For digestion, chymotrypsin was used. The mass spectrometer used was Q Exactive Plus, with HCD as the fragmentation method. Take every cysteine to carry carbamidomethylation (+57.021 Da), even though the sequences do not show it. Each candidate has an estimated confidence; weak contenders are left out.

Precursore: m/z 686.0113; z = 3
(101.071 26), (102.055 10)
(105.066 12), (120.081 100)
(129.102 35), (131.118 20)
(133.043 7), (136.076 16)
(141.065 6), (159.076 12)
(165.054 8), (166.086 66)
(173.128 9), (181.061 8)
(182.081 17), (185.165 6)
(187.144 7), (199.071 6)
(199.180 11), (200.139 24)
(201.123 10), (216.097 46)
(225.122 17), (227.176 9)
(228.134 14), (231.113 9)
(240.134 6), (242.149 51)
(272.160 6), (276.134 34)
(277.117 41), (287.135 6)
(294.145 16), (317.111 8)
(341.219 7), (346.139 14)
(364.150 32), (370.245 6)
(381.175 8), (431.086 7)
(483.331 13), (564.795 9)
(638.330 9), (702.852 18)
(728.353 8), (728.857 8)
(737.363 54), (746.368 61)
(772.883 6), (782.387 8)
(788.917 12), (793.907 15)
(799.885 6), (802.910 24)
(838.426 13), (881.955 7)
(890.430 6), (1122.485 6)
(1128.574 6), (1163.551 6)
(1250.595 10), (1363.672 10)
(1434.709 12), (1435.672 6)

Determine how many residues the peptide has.
A total of 18 residues.

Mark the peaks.
166.086 y1 +F
294.145 y2 +Q
381.175 y3 +S
242.149 b2 +IQ
370.245 b3 +K
483.331 b4 +I
1128.574 b10
564.795 b10(2+)
638.330 b11(2+) +F
702.852 b12(2+) +E
746.368 b13(2+) +S
802.910 b14(2+) +L
838.426 b15(2+) +A
881.955 b16(2+) +S
276.134 y2-H2O
277.117 y2-NH3
364.150 y3-NH3
225.122 b2-NH3
341.219 b6-NH3(2+)
737.363 b13-H2O(2+)
793.907 b14-H2O(2+)
141.065 int(AS-H2O)
159.076 int(AS)
173.128 int(SL-CO)
201.123 int(SL)
216.097 int(SQ)
272.160 int(SLA)
287.135 int(ASQ)
101.071 imm. Q
102.055 imm. E
120.081 imm. F

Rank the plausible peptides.
IQKIKSGEEDFESLASQF (99%)

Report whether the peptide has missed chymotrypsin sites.
2, after F11 and L14.

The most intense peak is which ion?
You are looking at imm. F at m/z 120.081, which corresponds to the immonium ion of phenylalanine.